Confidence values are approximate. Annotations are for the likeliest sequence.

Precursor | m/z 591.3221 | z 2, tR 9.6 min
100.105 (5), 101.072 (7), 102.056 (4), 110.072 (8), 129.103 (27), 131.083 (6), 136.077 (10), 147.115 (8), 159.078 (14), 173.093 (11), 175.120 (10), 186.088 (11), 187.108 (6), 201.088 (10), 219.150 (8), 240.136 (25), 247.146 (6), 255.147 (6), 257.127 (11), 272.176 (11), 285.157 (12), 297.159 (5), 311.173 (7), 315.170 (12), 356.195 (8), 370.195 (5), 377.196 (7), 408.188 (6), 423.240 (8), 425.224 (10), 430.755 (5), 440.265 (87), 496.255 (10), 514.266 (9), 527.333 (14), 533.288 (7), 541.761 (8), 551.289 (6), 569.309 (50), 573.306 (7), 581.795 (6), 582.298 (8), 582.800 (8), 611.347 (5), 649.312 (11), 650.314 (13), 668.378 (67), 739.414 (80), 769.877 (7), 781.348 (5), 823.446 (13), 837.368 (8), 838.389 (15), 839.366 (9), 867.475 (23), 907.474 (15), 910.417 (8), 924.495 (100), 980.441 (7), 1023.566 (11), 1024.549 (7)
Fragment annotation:
mz,ion
175.12,y1
272.18,y2
440.27,y4
569.31,y5
668.38,y6
739.41,y7
867.48,y8
924.50,y9
1023.57,y10
159.08,b2
315.17,b4
514.27,b6
255.15,y2-17
423.24,y4-17
907.47,y9-17
240.14,b3-18
297.16,b4-18
496.26,b6-18
131.08,a2
186.09,internal GQ
187.11,internal SV
257.13,internal GQA
285.16,internal VGQ
356.20,internal VGQA
101.07,Q immonium
102.06,E immonium
Call: ASVGQAVEPAPR (very high)
Modified residues: none | Chemical formula: C50H84N16O17 | Calculated mass: 1180.6200 Da | Precursor error: +8.1 ppm | Bond coverage: 9 of 11 | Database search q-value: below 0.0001 | Source protein: Branched-chain amino acid transport system / permease component (DEACI_1450, A0A8S0XW41) | Position in protein: 8-19 | Residues the ladder does not order: A1-S2, P9-A10

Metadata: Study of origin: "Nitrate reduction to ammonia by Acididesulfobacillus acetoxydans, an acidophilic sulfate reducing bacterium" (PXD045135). Taxonomy: Acididesulfobacillus acetoxydans. Experimental condition: strain: DSM 29876; material: cells; medium: anoxic basal medium with glycerol and yeast extract; time: mid-exponential phase; treatment: nitrate as electron acceptor (20 mM nitrate). The proteins were cleaved with trypsin. Instrument = Orbitrap Exploris 480; fragmentation = HCD.